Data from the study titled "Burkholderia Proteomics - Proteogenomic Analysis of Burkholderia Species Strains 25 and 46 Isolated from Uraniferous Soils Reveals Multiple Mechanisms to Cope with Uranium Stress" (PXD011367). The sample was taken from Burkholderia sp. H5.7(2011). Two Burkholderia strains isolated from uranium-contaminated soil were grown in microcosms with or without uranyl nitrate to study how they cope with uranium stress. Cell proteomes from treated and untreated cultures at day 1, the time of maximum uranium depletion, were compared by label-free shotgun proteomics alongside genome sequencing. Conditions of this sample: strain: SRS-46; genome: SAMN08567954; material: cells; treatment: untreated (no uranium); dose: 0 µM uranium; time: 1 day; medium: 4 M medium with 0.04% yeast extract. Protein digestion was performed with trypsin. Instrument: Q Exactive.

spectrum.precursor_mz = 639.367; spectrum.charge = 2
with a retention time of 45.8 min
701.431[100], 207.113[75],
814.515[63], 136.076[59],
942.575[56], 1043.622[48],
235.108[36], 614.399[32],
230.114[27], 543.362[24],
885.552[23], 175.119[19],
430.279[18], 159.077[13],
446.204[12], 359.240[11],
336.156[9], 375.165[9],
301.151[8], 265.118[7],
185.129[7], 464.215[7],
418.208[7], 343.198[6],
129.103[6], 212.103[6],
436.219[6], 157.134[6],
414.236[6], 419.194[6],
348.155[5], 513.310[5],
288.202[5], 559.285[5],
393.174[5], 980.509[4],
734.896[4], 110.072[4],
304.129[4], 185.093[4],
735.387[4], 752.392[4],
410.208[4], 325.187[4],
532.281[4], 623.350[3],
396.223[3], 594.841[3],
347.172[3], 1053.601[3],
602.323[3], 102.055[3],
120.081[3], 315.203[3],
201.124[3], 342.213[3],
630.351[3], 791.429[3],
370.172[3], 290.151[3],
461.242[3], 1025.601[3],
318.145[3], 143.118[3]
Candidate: AYTGALSALAALR, 0.99
Chemical formula: C57H96N16O17
Theoretical neutral mass: 1276.7139 Da
Bond coverage: 11 of 12
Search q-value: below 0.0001
Precursor neutral mass: 1276.719 Da
Order not shown by the fragments: A1-Y2
Fragment ions:
y7 701.431
a2 207.113
y8 814.515
immonium Y 136.076
y10 942.575
y11 1043.622
b2 235.108
y6 614.399
int(TGA) 230.114
y5 543.362
y9 885.552
y1 175.119
y4 430.279
int(TG) 159.077
b5-H2O 446.204
y3 359.240
b3 336.156
b4-H2O 375.165
int(YT) 265.118
int(AL) 185.129
b5 464.215
int(TGAL) 343.198
int(TGA-H2O) 212.103
a5 436.219
int(AL-CO) 157.134
y11-H2O++ 513.310
y2 288.202
b6-H2O 559.285
b4 393.174
y12-H2O++ 594.841
int(LS) 201.124
y3-NH3 342.213
b3-H2O 318.145